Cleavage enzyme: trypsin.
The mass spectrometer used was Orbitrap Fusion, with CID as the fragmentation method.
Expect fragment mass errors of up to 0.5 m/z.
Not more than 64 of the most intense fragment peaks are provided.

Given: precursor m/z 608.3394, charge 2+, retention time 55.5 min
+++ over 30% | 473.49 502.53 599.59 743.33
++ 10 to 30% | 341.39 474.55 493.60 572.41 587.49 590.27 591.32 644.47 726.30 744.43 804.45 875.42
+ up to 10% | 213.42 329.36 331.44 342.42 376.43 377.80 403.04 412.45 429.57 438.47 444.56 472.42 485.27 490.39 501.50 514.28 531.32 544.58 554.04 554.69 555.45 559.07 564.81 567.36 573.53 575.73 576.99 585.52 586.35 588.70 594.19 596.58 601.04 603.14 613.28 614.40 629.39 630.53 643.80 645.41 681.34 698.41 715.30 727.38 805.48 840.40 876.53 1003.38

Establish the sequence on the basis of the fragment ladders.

The precursor ion at m/z 608.3394 carries charge 2+, so its neutral mass is 1214.664 Da.

y ladder as read from the C-terminus, with water plus a proton (19.018) as the base:
y1 376.43: +357.41 = K(+229.16)
y2 473.49: +97.06 = P
y3 587.49: +114.00 = N
y4 644.47: +56.98 = G
y5 804.45: +159.98 = C(+57.02)
y6 875.42: +70.97 = A
Gap from the last y ion to MH+: 340.25 = a gap, left open

b series, read from the N-terminus, beginning at a proton (1.007):
b2 213.42: +212.41 = possibly D + P, or L/I + V
b3 341.39: +127.97 = Q
b4 412.45: +71.06 = A
b5 572.41: +159.96 = C(+57.02)
b6 629.39: +56.98 = G
b7 743.33: +113.94 = N
b8 840.40: +97.07 = P
Last b -> MH+ - H2O (whole peptide): 357.26 = K(+229.16)

From these steps alone: [212.41]QAC(+57.02)GNPK(+229.16).

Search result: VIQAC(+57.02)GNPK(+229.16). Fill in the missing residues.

212.41 Da is VI, whose residues add up to 212.152.
The peptide's calculated mass is 1214.664 Da.

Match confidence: 0.99
Annotated peaks: 213.42 = b2+ | 341.39 = b3+ | 376.43 = y1+ | 412.45 = b4+ | 438.47 = y6++ | 473.49 = y2+ | 474.55 = y2+ 13C | 502.53 = y7++ | 559.07 = y8++ | 572.41 = b5+ | 573.53 = b5+ 13C | 587.49 = y3+ | 599.59 = precursor-H2O++ | 629.39 = b6+ | 630.53 = b6+ 13C | 644.47 = y4+ | 645.41 = y4+ 13C | 726.30 = b7-NH3+ | 727.38 = b7-NH3+ 13C | 743.33 = b7+ | 744.43 = b7+ 13C | 804.45 = y5+ | 805.48 = y5+ 13C | 840.40 = b8+ | 875.42 = y6+ | 876.53 = y6+ 13C